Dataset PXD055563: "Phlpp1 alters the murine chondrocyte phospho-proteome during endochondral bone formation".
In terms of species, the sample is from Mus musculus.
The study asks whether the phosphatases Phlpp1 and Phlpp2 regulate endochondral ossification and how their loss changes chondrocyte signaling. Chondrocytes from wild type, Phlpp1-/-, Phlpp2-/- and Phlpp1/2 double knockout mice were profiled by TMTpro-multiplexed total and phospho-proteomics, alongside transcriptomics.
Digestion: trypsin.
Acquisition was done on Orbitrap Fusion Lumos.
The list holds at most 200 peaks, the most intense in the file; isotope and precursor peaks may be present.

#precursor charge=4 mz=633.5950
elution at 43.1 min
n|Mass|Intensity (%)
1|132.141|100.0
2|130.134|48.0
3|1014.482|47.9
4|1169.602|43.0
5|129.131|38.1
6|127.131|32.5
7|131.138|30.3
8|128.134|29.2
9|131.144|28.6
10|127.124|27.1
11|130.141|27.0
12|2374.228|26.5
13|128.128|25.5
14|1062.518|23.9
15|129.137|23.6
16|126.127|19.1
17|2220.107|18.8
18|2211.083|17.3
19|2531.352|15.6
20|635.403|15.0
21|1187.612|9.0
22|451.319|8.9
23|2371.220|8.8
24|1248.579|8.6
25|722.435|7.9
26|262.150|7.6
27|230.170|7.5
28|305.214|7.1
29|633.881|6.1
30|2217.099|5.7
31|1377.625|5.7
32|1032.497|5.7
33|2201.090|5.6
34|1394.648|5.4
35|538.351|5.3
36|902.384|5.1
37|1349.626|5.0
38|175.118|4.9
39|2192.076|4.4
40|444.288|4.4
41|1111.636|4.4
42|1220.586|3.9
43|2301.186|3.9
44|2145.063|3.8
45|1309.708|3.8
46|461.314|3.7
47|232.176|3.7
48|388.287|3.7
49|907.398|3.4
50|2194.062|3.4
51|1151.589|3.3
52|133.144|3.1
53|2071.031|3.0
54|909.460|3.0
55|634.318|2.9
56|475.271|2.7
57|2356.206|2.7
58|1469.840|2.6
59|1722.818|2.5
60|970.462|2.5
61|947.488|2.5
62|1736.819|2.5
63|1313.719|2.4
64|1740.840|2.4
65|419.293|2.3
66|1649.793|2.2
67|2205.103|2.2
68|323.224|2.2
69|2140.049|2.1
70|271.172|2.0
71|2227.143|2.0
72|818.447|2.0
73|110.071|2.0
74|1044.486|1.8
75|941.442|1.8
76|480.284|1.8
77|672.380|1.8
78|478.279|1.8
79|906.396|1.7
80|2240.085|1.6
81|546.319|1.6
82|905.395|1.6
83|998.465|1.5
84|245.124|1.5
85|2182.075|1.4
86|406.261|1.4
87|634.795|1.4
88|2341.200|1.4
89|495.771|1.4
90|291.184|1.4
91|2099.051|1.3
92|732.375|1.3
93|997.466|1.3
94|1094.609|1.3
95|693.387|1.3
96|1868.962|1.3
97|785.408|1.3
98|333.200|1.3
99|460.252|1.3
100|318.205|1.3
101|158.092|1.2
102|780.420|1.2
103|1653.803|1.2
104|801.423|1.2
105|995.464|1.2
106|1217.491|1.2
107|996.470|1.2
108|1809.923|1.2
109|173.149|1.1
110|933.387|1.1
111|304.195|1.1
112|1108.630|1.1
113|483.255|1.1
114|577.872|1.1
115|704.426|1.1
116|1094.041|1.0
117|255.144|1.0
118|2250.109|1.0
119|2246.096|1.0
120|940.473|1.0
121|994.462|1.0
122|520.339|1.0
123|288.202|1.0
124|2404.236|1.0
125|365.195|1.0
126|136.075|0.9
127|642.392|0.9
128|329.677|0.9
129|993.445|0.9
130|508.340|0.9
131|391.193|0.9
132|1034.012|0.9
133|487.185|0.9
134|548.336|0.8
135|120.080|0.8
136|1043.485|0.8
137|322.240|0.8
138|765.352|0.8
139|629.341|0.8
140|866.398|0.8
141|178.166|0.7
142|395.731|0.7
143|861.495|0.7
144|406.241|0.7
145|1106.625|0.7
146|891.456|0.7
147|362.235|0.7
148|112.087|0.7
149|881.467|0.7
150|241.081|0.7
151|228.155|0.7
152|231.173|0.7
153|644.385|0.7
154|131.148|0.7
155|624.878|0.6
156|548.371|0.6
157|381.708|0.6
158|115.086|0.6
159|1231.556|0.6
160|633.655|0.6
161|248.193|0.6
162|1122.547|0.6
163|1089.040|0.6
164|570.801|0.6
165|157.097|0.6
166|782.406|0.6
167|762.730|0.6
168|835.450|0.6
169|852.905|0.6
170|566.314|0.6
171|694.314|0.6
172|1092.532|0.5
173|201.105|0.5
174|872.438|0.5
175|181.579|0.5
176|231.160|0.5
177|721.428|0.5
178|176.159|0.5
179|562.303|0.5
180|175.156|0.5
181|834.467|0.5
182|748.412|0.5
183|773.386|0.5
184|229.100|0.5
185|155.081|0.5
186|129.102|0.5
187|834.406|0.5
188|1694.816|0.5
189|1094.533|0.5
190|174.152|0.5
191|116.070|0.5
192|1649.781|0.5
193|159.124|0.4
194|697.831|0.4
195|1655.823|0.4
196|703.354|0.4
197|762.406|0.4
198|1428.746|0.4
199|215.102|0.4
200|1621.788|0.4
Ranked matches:
  [+304.2071]-RPMEEDGEEK[+304.2071]SPSK[+304.2071] - secure, 99%
PTMs: a TMTpro tag on the N-terminus, a TMTpro tag on K10 and a TMTpro tag on K14
Molecular formula: C89[13C]21H182N22[15N]6O36S
Mass error: -0.4 ppm
Matched intensity: 59%
Bonds covered: 10 of 13
Source protein: Interleukin enhancer-binding factor 3 (Ilf3, Q9Z1X4)
Location: 372-385
Taxon: Mus musculus
What each peak is: 132.14: reporter ion | 130.13: reporter ion | 129.13: reporter ion | 127.13: reporter ion | 131.14: reporter ion | 128.13: reporter ion | 131.14: reporter ion | 127.12: reporter ion | 130.14: reporter ion | 128.13: reporter ion | 1062.52: b6 | 129.14: reporter ion | 126.13: reporter ion | 2531.35: precursor | 635.40: y3 | 451.32: y1 | 1248.58: b8 | 722.44: y4 | 305.21: tag ion | 1377.63: b9 | 538.35: y2 | 1349.63: a9 | 1220.59: a8 | 461.31: b1 | 133.14: reporter ion | 2071.03: y13 | 1469.84: y8 | 947.49: b5 | 271.17: b2-NH3^2 | 818.45: b4 | 672.38: b3-NH3 | 318.21: y3^2 | 801.42: b4-NH3 | 1809.92: b10 | 577.87: y5^2 | 704.43: y4-H2O | 940.47: b11-NH3^2 | 520.34: y2-H2O | 642.39: y6^2 | 487.19: PMEE internal | 629.34: precursor-NH3^4 | 112.09: R-NH3 immonium | 131.15: reporter ion | 1231.56: b8-NH3 | 231.16: b1^2 | 748.41: GEEK[+304.2071] internal